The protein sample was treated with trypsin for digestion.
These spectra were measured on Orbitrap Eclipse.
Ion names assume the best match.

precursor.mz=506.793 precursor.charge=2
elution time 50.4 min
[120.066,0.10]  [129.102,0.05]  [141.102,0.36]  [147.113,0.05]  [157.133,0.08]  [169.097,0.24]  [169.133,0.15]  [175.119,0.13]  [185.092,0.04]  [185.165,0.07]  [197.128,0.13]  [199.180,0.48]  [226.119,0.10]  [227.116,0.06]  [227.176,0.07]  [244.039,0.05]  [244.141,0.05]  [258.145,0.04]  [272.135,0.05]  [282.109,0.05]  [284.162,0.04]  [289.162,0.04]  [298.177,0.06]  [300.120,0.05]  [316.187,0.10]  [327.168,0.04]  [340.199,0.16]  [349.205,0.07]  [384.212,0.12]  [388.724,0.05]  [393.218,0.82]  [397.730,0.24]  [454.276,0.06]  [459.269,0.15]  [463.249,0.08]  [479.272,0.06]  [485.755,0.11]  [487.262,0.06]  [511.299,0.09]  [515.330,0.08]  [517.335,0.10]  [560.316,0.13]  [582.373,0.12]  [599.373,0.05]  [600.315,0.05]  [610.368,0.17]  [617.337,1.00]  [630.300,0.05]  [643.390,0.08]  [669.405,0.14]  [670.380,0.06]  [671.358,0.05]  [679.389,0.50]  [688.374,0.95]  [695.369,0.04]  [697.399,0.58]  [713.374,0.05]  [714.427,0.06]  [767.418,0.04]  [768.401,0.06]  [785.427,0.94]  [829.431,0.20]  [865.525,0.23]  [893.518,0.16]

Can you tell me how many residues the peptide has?
The peptide is 10 residues long.

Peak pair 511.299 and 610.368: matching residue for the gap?
Measured gap 99.069 versus residue mass 99.068: a match to valine (V).

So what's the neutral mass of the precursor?
1011.571 Da, where the mass equals 2 times (m/z − 1.00728).

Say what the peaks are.
120.066: y1 +T; 316.187: y3 +PV; 244.141: b2 +SR; 454.276: b4 +PI; 511.299: b5 +G; 610.368: b6 +V; 697.399: b7 +S; 349.205: b7 2+; 397.730: b8 2+ +P; 893.518: b9 +V; 298.177: y3-H2O; 227.116: b2-NH3; 679.389: b7-H2O; 340.199: b7-H2O 2+; 388.724: b8-H2O 2+; 582.373: a6; 669.405: a7; 865.525: a9; 284.162: internal-VSP

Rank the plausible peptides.
SRPIGVSPVT - 99%
Likely co-fragmented peptide: LIPAGTGINR, 2+, precursor 506.30. Ions: 175.119: y1; 227.176: b2; 289.162: y2; 459.269: y4; 560.316: y5; 617.337: y6; 688.374: y7; 785.427: y8